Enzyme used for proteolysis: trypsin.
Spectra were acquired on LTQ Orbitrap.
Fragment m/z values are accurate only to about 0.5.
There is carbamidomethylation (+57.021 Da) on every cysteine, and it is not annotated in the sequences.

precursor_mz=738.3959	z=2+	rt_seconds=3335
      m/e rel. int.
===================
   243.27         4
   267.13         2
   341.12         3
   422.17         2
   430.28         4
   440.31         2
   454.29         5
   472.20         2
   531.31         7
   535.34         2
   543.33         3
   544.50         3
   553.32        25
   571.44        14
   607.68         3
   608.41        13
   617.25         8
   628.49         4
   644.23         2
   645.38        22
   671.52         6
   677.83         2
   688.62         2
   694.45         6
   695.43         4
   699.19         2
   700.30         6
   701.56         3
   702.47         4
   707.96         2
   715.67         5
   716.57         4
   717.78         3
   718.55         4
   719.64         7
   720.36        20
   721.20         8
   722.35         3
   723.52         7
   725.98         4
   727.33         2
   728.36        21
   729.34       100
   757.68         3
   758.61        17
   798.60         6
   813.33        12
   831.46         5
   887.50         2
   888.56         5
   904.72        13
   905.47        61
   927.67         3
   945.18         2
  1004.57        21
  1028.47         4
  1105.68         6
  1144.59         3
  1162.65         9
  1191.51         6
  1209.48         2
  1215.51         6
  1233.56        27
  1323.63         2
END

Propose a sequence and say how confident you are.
{"LEAGTVFINTYNK[+6.0201]": "high, 99%"}

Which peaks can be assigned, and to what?
267.13 = y2 | 430.28 = y3 | 531.31 = y4 | 645.38 = y5 | 758.61 = y6 | 905.47 = y7 | 1004.57 = y8 | 1105.68 = y9 | 1162.65 = y10 | 1233.56 = y11 | 243.27 = b2 | 472.20 = b5 | 571.44 = b6 | 718.55 = b7 | 831.46 = b8 | 1323.63 = b12 | 887.50 = y7-H2O | 888.56 = y7-NH3 | 1144.59 = y10-H2O | 608.41 = y11-H2O²⁺ | 454.29 = b5-H2O | 700.30 = b7-H2O | 543.33 = a6 | 553.32 = b6-H2O or y9²⁺ | 729.34 = precursor-H2O²⁺

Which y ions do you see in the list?
y2, y3, y4, y5, y6, y7, y8, y9, y10 and y11.

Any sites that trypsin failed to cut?
None present.

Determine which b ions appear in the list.
b2, b5, b6, b7, b8 and b12.

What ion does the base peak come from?
At m/z 729.34 the ion is precursor-H2O²⁺, which denotes the whole peptide after loss of water.